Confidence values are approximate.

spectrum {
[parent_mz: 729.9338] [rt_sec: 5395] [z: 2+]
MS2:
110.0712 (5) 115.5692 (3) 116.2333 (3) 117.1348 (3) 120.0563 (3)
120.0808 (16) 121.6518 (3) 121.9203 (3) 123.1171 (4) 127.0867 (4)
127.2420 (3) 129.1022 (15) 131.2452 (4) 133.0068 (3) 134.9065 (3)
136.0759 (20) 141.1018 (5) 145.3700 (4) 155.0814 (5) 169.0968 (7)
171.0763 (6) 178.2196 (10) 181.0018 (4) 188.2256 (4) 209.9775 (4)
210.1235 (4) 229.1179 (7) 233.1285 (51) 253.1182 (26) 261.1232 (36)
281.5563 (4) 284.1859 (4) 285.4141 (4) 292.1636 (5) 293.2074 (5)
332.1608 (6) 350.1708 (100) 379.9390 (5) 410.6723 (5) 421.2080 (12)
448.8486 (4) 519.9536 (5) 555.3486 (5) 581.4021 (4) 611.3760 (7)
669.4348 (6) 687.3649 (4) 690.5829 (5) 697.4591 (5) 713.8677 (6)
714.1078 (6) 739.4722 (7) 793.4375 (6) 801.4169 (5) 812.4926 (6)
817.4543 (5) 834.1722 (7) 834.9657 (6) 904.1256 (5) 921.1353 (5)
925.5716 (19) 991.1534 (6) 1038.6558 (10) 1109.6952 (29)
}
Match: VTGIKVVDLLAPYA (prob. 90%)
Molecular formula: C69H115N15O19 | Share of listed intensity explained: 40% | Bond coverage: 6 of 13 | Protein: ATP synthase F(1) complex subunit beta, mitochondrial (ATP5F1B, P06576) | Residues: 184-197 | Species: Homo sapiens
Peaks accounted for:
y2+ 253.1182
y3+ 350.1708
y4+ 421.2080
b7+ 697.4591
b8+ 812.4926
b9+ 925.5716
b10+ 1038.6558
b11+ 1109.6952
b11++ 555.3486
y3-H2O+ 332.1608
imm Y 136.0759

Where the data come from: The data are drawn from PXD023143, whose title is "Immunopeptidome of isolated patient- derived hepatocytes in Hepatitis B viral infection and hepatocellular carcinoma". The analysed material came from Homo sapiens. Enzyme field: none; sample not digested. Note that the data were acquired on Orbitrap Fusion Lumos with HCD fragmentation.